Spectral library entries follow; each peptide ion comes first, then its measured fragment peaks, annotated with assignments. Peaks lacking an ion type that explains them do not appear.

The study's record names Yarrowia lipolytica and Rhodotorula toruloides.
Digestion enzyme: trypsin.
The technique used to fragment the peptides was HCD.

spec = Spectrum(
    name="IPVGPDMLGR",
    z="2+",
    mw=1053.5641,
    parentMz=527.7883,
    peak_list=[(169.132, 10, "PV-CO internal"), (183.148, 7, "a2"), (197.127, 8, "PV internal"), (211.143, 12, "b2"), (254.149, 3, "PVG internal"), (310.211, 5, "b3"), (339.239, 1, "a4"), (344.675, 3, "y6++"), (367.232, 3, "b4"), (373.186, 2, "y7++"), (422.719, 2, "y8++"), (471.246, 100, "y9++"), (476.263, 4, "y4"), (518.782, 2, "p-H2O++"), (688.344, 10, "y6"), (745.364, 45, "y7"), (844.433, 29, "y8"), (941.485, 12, "y9")]
)
Confidence in the match: 0.99

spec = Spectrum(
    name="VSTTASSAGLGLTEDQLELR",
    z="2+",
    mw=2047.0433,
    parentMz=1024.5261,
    peak_list=[(175.118, 10, "y1"), (299.171, 6, "AGLG internal"), (658.390, 11, "y5"), (744.353, 8, "b9-H2O"), (773.400, 8, "y6"), (902.461, 7, "y7"), (1003.505, 35, "y8"), (1116.582, 25, "y9"), (1173.610, 100, "y10"), (1286.699, 26, "y11"), (1343.715, 84, "y12"), (1414.753, 36, "y13"), (1501.777, 25, "y14"), (1588.824, 33, "y15")]
)
Confidence in the match: 0.99

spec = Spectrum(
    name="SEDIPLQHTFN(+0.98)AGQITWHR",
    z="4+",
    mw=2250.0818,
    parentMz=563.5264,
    peak_list=[(110.070, 4, "imm H"), (120.080, 7, "imm F"), (175.118, 6, "y1"), (189.086, 34, "a2"), (201.122, 30, "DI-CO internal"), (215.136, 4, "IT internal"), (217.080, 29, "b2"), (229.115, 5, "DI internal"), (300.156, 7, "y4++"), (312.176, 4, "y2"), (314.097, 3, "b3-H2O"), (332.107, 40, "b3"), (339.201, 6, "PLQ internal"), (356.694, 4, "y5++"), (449.236, 6, "y7++"), (484.759, 6, "y8++"), (498.256, 11, "y3"), (599.304, 35, "y4"), (602.972, 100, "y15+++"), (640.666, 13, "y16+++"), (679.008, 7, "y17+++"), (712.385, 21, "y5"), (734.852, 7, "y12++"), (790.370, 5, "y13-NH3++"), (798.884, 8, "y13++"), (840.447, 4, "y6"), (855.429, 5, "y14++"), (894.957, 4, "y15-H2O++"), (897.465, 6, "y7"), (903.951, 37, "y15++"), (1230.603, 4, "y10")]
)
Confidence in the match: 0.95